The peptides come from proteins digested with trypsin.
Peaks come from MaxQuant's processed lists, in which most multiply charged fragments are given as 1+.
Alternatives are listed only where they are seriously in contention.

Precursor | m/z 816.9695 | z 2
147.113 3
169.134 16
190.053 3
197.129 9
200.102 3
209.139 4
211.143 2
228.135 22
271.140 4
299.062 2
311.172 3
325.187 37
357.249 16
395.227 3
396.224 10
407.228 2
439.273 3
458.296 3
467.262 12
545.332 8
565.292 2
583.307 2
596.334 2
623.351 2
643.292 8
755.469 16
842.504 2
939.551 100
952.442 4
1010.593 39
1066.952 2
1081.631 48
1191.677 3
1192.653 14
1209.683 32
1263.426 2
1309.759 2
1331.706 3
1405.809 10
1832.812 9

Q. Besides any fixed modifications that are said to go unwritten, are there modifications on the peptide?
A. No modifications to list.

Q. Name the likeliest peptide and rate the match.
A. INPVQAAPSPISTPIK
Probability correct: 99%

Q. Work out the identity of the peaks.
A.
939.55 → y9
1081.63 → y11
1010.59 → y10
325.19 → b3
1209.68 → y12
228.14 → b2
755.47 → y7
169.13 → int. PV-CO
357.25 → y3
1192.65 → y12-NH3
467.26 → int. PVQAA
396.22 → int. PVQA
1405.81 → y14
197.13 → int. PV
545.33 → y5
271.14 → int. QAA
311.17 → int. NPV
1191.68 → y12-H2O
458.30 → y4
147.11 → y1
200.10 → int. QA
395.23 → int. PSPI
407.23 → b4-NH3
211.14 → int. PI
842.50 → y8
583.31 → int. PSPIST
596.33 → y12-H2O²⁺
623.35 → b6

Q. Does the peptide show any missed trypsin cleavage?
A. None present.

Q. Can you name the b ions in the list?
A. b2, b3 and b6.

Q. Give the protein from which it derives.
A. Protein polybromo-1-like isoform X1 (LOC113494716, A0A7E5VKU4, Trichoplusia ni), residues 499 to 514 (shared; other genes: 1).